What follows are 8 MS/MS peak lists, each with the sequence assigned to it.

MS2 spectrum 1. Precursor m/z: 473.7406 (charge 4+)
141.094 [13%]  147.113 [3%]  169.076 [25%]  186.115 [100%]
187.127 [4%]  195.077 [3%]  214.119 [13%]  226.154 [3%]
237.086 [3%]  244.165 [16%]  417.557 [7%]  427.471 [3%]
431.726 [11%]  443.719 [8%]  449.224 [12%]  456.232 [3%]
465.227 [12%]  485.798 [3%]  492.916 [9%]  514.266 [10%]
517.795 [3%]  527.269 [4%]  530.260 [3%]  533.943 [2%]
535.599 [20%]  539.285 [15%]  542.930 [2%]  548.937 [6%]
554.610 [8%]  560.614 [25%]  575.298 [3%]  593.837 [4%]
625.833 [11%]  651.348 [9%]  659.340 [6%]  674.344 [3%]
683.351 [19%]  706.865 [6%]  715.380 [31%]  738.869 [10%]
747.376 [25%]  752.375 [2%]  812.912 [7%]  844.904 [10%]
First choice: NVGQQDSEKRM(+15.99)LVM(+15.99)PK (probable)
Bond coverage: 7 of 15 | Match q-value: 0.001 | Residues whose order the peaks leave open: N1-V2, G3-Q4, S7-E8, K9-M14
Fragment ions:
141.094 [13%](?)  147.113 [3%](y1)  169.076 [25%](?)  186.115 [100%](?)
187.127 [4%](?)  195.077 [3%](?)  214.119 [13%](b2)  226.154 [3%](y2-18)
237.086 [3%](?)  244.165 [16%](y2)  417.557 [7%](y10(3+))  427.471 [3%](?)
431.726 [11%](?)  443.719 [8%](?)  449.224 [12%](?)  456.232 [3%](?)
465.227 [12%](?)  485.798 [3%](y8-64(2+))  492.916 [9%](?)  514.266 [10%](?)
517.795 [3%](y8(2+))  527.269 [4%](?)  530.260 [3%](?)  533.943 [2%](?)
535.599 [20%](?)  539.285 [15%](?)  542.930 [2%](?)  548.937 [6%](?)
554.610 [8%](?)  560.614 [25%](?)  575.298 [3%](?)  593.837 [4%](y10-64(2+))
625.833 [11%](y10(2+))  651.348 [9%](y11-64(2+))  659.340 [6%](?)  674.344 [3%](y11-18(2+))
683.351 [19%](y11(2+))  706.865 [6%](?)  715.380 [31%](y12-64(2+))  738.869 [10%](y12-17(2+))
747.376 [25%](y12(2+))  752.375 [2%](?)  812.912 [7%](?)  844.904 [10%](?)

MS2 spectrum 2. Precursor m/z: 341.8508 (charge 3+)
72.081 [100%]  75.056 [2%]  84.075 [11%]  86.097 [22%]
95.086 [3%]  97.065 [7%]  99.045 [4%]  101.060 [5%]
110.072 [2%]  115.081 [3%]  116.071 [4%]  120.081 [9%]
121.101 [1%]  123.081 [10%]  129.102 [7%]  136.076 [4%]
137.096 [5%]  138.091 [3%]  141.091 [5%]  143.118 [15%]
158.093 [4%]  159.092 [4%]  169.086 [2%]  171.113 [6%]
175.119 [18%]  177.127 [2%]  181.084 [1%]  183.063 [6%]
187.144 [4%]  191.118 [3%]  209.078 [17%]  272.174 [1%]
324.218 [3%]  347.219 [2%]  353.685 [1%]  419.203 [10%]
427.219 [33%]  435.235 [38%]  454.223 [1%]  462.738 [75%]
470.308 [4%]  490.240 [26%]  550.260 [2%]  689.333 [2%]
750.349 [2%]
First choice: VAFRDPYR (secure)
Bond coverage: 6 of 7 | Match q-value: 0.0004 | Residues whose order the peaks leave open: P6-Y7
Fragment ions:
72.081 [100%](V immonium)  75.056 [2%](?)  84.075 [11%](?)  86.097 [22%](?)
95.086 [3%](?)  97.065 [7%](?)  99.045 [4%](?)  101.060 [5%](?)
110.072 [2%](?)  115.081 [3%](?)  116.071 [4%](?)  120.081 [9%](F immonium)
121.101 [1%](?)  123.081 [10%](?)  129.102 [7%](?)  136.076 [4%](Y immonium)
137.096 [5%](?)  138.091 [3%](?)  141.091 [5%](?)  143.118 [15%](a2)
158.093 [4%](y1-17)  159.092 [4%](?)  169.086 [2%](?)  171.113 [6%](b2)
175.119 [18%](y1)  177.127 [2%](?)  181.084 [1%](?)  183.063 [6%](?)
187.144 [4%](?)  191.118 [3%](?)  209.078 [17%](?)  272.174 [1%](?)
324.218 [3%](?)  347.219 [2%](?)  353.685 [1%](y5(2+))  419.203 [10%](int. FRD)
427.219 [33%](y6(2+))  435.235 [38%](y3)  454.223 [1%](y7-17(2+))  462.738 [75%](y7(2+))
470.308 [4%](?)  490.240 [26%](int. AFRD)  550.260 [2%](y4)  689.333 [2%](y5-17)
750.349 [2%](?)

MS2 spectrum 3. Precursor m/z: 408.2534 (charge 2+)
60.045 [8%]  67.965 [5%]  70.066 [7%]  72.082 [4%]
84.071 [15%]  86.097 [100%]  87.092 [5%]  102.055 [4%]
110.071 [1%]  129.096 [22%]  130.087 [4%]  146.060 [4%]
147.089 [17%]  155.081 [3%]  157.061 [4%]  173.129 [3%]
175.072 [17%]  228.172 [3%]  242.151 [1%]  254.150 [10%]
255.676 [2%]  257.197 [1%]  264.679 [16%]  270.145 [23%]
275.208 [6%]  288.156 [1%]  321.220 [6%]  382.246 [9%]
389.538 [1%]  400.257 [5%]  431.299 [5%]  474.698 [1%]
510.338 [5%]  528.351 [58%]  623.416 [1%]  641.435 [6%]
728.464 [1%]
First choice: SSLPGVKK (secure)
Bond coverage: 5 of 7 | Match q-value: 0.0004 | Residues whose order the peaks leave open: G5-V6
Fragment ions:
60.045 [8%](a1)  67.965 [5%](?)  70.066 [7%](P immonium)  72.082 [4%](V immonium)
84.071 [15%](?)  86.097 [100%](L/I immonium)  87.092 [5%](?)  102.055 [4%](?)
110.071 [1%](?)  129.096 [22%](?)  130.087 [4%](y1-17)  146.060 [4%](?)
147.089 [17%](?)  155.081 [3%](int. PG)  157.061 [4%](b2-18)  173.129 [3%](?)
175.072 [17%](b2)  228.172 [3%](int. VK)  242.151 [1%](?)  254.150 [10%](int. PGV)
255.676 [2%](?)  257.197 [1%](y2-18)  264.679 [16%](y5(2+))  270.145 [23%](b3-18)
275.208 [6%](y2)  288.156 [1%](b3)  321.220 [6%](y6(2+))  382.246 [9%](int. PGVK)
389.538 [1%](?)  400.257 [5%](?)  431.299 [5%](y4)  474.698 [1%](?)
510.338 [5%](?)  528.351 [58%](y5)  623.416 [1%](?)  641.435 [6%](y6)
728.464 [1%](y7)

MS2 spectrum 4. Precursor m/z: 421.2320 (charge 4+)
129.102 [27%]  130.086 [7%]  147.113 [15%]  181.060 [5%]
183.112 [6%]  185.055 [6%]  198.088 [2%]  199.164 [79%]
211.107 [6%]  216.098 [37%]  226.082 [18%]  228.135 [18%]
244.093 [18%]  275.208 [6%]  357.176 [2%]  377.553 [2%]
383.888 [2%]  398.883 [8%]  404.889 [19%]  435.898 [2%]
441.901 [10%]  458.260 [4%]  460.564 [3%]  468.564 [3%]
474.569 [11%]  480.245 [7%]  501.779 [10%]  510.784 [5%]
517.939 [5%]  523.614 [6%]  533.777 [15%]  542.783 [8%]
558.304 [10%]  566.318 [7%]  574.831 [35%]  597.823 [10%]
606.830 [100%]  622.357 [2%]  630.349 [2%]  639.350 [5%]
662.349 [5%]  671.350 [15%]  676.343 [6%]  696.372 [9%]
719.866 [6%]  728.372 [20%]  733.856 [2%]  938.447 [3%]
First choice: LLNEPAERHTM(+15.99)VKK (secure)
Bond coverage: 9 of 13 | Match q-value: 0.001 | Residues whose order the peaks leave open: A6-E7, R8-H9, T10-V12
Fragment ions:
129.102 [27%](y1-18)  130.086 [7%](y1-17)  147.113 [15%](y1)  181.060 [5%](?)
183.112 [6%](?)  185.055 [6%](?)  198.088 [2%](?)  199.164 [79%](?)
211.107 [6%](?)  216.098 [37%](?)  226.082 [18%](?)  228.135 [18%](?)
244.093 [18%](?)  275.208 [6%](y2)  357.176 [2%](int. LNE)  377.553 [2%](?)
383.888 [2%](?)  398.883 [8%](?)  404.889 [19%](y10(3+))  435.898 [2%](?)
441.901 [10%](?)  458.260 [4%](y7(2+))  460.564 [3%](?)  468.564 [3%](?)
474.569 [11%](?)  480.245 [7%](?)  501.779 [10%](?)  510.784 [5%](?)
517.939 [5%](?)  523.614 [6%](y13(3+))  533.777 [15%](?)  542.783 [8%](?)
558.304 [10%](y9(2+))  566.318 [7%](?)  574.831 [35%](y10-64(2+))  597.823 [10%](y10-18(2+))
606.830 [100%](y10(2+))  622.357 [2%](y5)  630.349 [2%](?)  639.350 [5%](y11-64(2+))
662.349 [5%](y11-18(2+))  671.350 [15%](y11(2+))  676.343 [6%](?)  696.372 [9%](y12-64(2+))
719.866 [6%](y12-17(2+))  728.372 [20%](y12(2+))  733.856 [2%](?)  938.447 [3%](?)

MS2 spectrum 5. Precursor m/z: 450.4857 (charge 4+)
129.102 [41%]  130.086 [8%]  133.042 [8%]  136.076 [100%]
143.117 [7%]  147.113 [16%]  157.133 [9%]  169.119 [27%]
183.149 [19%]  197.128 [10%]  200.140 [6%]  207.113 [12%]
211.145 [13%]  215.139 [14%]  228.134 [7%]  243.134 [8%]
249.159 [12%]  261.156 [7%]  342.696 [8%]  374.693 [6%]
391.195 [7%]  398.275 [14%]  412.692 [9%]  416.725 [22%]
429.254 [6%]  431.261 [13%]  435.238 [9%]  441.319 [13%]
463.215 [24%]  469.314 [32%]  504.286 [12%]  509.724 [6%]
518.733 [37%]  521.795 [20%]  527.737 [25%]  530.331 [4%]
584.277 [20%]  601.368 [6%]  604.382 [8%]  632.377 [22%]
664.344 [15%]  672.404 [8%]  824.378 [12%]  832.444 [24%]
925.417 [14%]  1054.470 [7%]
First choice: KIGVAYLETC(+57.02)TQC(+57.02)KK (secure)
Bond coverage: 9 of 14 | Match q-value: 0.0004 | Residues whose order the peaks leave open: K1-V4, T11-Q12, C13-K14
Fragment ions:
129.102 [41%](y1-18)  130.086 [8%](y1-17)  133.042 [8%](C(cam) immonium)  136.076 [100%](Y immonium)
143.117 [7%](?)  147.113 [16%](y1)  157.133 [9%](?)  169.119 [27%](?)
183.149 [19%](?)  197.128 [10%](?)  200.140 [6%](?)  207.113 [12%](?)
211.145 [13%](?)  215.139 [14%](int. LE-28)  228.134 [7%](int. GVA)  243.134 [8%](int. LE)
249.159 [12%](?)  261.156 [7%](?)  342.696 [8%](?)  374.693 [6%](?)
391.195 [7%](int. GVAY)  398.275 [14%](b4)  412.692 [9%](y6(2+))  416.725 [22%](?)
429.254 [6%](?)  431.261 [13%](?)  435.238 [9%](y3)  441.319 [13%](a5)
463.215 [24%](y7(2+))  469.314 [32%](b5)  504.286 [12%](?)  509.724 [6%](?)
518.733 [37%](y8-18(2+))  521.795 [20%](?)  527.737 [25%](y8(2+))  530.331 [4%](?)
584.277 [20%](y9(2+))  601.368 [6%](?)  604.382 [8%](a6)  632.377 [22%](b6)
664.344 [15%](y5)  672.404 [8%](?)  824.378 [12%](y6)  832.444 [24%](?)
925.417 [14%](y7)  1054.470 [7%](y8)

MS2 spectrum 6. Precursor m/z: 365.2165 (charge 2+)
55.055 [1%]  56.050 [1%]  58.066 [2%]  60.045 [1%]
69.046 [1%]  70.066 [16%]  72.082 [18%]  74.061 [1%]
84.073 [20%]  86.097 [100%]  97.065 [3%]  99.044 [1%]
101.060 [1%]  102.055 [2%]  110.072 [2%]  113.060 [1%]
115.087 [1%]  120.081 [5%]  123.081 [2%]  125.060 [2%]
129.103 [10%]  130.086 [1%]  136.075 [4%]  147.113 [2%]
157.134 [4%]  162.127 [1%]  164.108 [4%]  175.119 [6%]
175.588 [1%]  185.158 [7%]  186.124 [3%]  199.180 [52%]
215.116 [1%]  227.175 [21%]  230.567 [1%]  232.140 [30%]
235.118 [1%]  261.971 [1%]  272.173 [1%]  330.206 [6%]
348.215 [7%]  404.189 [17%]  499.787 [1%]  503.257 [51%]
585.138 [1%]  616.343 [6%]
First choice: LLVGDGR (probable)
Bond coverage: 5 of 6 | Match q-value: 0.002 | Residues whose order the peaks leave open: G4-D5
Fragment ions:
55.055 [1%](?)  56.050 [1%](?)  58.066 [2%](?)  60.045 [1%](?)
69.046 [1%](?)  70.066 [16%](?)  72.082 [18%](V immonium)  74.061 [1%](?)
84.073 [20%](?)  86.097 [100%](L/I immonium)  97.065 [3%](?)  99.044 [1%](?)
101.060 [1%](?)  102.055 [2%](?)  110.072 [2%](?)  113.060 [1%](?)
115.087 [1%](?)  120.081 [5%](?)  123.081 [2%](?)  125.060 [2%](?)
129.103 [10%](?)  130.086 [1%](?)  136.075 [4%](?)  147.113 [2%](?)
157.134 [4%](?)  162.127 [1%](?)  164.108 [4%](?)  175.119 [6%](y1)
175.588 [1%](?)  185.158 [7%](?)  186.124 [3%](?)  199.180 [52%](a2)
215.116 [1%](y2-17)  227.175 [21%](b2)  230.567 [1%](?)  232.140 [30%](y2)
235.118 [1%](?)  261.971 [1%](?)  272.173 [1%](?)  330.206 [6%](?)
348.215 [7%](?)  404.189 [17%](y4)  499.787 [1%](?)  503.257 [51%](y5)
585.138 [1%](?)  616.343 [6%](y6)

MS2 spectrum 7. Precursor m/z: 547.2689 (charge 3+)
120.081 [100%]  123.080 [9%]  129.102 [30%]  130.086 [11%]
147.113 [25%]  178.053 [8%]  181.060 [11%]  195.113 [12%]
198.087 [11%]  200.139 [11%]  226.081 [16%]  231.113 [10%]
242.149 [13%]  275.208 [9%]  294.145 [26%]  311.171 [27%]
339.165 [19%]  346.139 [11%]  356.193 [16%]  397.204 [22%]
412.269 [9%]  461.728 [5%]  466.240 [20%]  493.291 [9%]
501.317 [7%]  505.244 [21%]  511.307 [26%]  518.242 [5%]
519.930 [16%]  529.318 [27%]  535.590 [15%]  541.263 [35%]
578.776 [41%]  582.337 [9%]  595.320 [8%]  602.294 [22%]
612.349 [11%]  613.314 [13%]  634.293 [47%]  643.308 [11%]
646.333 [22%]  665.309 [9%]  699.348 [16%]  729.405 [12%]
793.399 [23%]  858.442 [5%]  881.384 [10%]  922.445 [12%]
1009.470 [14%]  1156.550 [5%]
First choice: QNIQFSEFSM(+15.99)HKK (secure)
Bond coverage: 10 of 12 | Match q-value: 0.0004 | Residues whose order the peaks leave open: Q1-N2, S9-M10
Fragment ions:
120.081 [100%](F immonium)  123.080 [9%](?)  129.102 [30%](y1-18)  130.086 [11%](y1-17)
147.113 [25%](y1)  178.053 [8%](?)  181.060 [11%](?)  195.113 [12%](?)
198.087 [11%](?)  200.139 [11%](?)  226.081 [16%](b2-17)  231.113 [10%](?)
242.149 [13%](int. IQ)  275.208 [9%](y2)  294.145 [26%](?)  311.171 [27%](?)
339.165 [19%](b3-17)  346.139 [11%](?)  356.193 [16%](b3)  397.204 [22%](y6(2+))
412.269 [9%](y3)  461.728 [5%](y7(2+))  466.240 [20%](b4-18)  493.291 [9%](?)
501.317 [7%](?)  505.244 [21%](y8(2+))  511.307 [26%](?)  518.242 [5%](?)
519.930 [16%](?)  529.318 [27%](?)  535.590 [15%](?)  541.263 [35%](precursor-18(3+))
578.776 [41%](y9(2+))  582.337 [9%](y5-64)  595.320 [8%](?)  602.294 [22%](?)
612.349 [11%](?)  613.314 [13%](b5-18)  634.293 [47%](y10-17(2+))  643.308 [11%](?)
646.333 [22%](y5)  665.309 [9%](?)  699.348 [16%](y11(2+))  729.405 [12%](y6-64)
793.399 [23%](y6)  858.442 [5%](y7-64)  881.384 [10%](?)  922.445 [12%](y7)
1009.470 [14%](y8)  1156.550 [5%](y9)

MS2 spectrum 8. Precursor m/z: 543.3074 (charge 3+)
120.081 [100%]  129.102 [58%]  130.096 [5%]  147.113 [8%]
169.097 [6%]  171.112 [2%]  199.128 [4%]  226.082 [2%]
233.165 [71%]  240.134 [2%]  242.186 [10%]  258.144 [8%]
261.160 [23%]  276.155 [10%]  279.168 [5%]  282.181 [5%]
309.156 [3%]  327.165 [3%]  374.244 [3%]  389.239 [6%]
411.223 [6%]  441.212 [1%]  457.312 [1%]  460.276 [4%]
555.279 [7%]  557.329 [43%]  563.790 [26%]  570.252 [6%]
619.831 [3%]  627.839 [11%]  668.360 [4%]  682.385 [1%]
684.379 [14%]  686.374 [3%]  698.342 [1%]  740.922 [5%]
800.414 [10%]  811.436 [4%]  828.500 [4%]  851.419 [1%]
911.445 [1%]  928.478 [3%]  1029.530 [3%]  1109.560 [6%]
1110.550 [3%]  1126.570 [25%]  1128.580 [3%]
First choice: FLLKPTQNEPAIEK (secure)
Bond coverage: 13 of 13 | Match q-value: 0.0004 | Residues whose order the peaks leave open: none
Fragment ions:
120.081 [100%](F immonium)  129.102 [58%](y1-18)  130.096 [5%](?)  147.113 [8%](y1)
169.097 [6%](int. PA)  171.112 [2%](?)  199.128 [4%](?)  226.082 [2%](?)
233.165 [71%](a2)  240.134 [2%](?)  242.186 [10%](int. LK)  258.144 [8%](y2-18)
261.160 [23%](b2)  276.155 [10%](y2)  279.168 [5%](y5(2+))  282.181 [5%](int. PAI)
309.156 [3%](int. PTQ-18)  327.165 [3%](int. PTQ)  374.244 [3%](b3)  389.239 [6%](y3)
411.223 [6%](int. EPAI)  441.212 [1%](int. PTQN)  457.312 [1%](?)  460.276 [4%](y4)
555.279 [7%](y10-17(2+))  557.329 [43%](y5)  563.790 [26%](y10(2+))  570.252 [6%](int. PTQNE)
619.831 [3%](?)  627.839 [11%](y11(2+))  668.360 [4%](y6-18)  682.385 [1%](?)
684.379 [14%](y12(2+))  686.374 [3%](y6)  698.342 [1%](?)  740.922 [5%](y13(2+))
800.414 [10%](y7)  811.436 [4%](?)  828.500 [4%](b7)  851.419 [1%](?)
911.445 [1%](y8-17)  928.478 [3%](y8)  1029.530 [3%](y9)  1109.560 [6%](?)
1110.550 [3%](?)  1126.570 [25%](y10)  1128.580 [3%](?)

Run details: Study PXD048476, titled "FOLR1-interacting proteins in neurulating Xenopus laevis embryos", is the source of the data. Sample source (organism): Xenopus laevis. Cleavage enzyme: trypsin. Instrument of acquisition: Q Exactive.